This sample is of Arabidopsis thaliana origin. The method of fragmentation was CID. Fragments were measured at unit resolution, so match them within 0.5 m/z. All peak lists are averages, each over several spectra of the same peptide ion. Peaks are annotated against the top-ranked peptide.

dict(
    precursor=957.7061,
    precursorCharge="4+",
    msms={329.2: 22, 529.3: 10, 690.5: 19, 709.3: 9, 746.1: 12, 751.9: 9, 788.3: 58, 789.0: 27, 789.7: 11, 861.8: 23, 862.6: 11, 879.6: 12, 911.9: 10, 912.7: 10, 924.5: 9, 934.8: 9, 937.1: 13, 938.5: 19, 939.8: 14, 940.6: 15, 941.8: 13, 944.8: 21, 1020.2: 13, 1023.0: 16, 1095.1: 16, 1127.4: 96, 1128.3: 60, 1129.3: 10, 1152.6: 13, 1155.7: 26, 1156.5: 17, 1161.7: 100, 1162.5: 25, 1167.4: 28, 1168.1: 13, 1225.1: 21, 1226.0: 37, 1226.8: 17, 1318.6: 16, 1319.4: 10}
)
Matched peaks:
ion	m/z
y3 +GPR	329.2
y5 +TV	529.3
y12++	690.5
b5	879.6
b12++	861.8
b13++ +T	911.9
b20++	1225.1
b21++ +W	1318.6
a6	938.5
b11++ or y14++	788.3
b18++ or y21++	1127.4
Best match: [iTRAQ8plex]-YRPASSYNSPFFTTNSGAPVWN[Deamidated]NNSSM[Oxidation]TVGPR
Probability correct: 20%
Other contenders: [iTRAQ8plex]-YRPASSYNSPFFTTNSGAPVWNN[Deamidated]NSSM[Oxidation]TVGPR, 20%; [iTRAQ8plex]-YRPASSYNSPFFTTN[Deamidated]SGAPVWNNNSSM[Oxidation]TVGPR, 15%; [iTRAQ8plex]-YRPASSYNSPFFTTNSGAPVWNNN[Deamidated]SSM[Oxidation]TVGPR, 15%
Positional isomers that this scan does not fully resolve.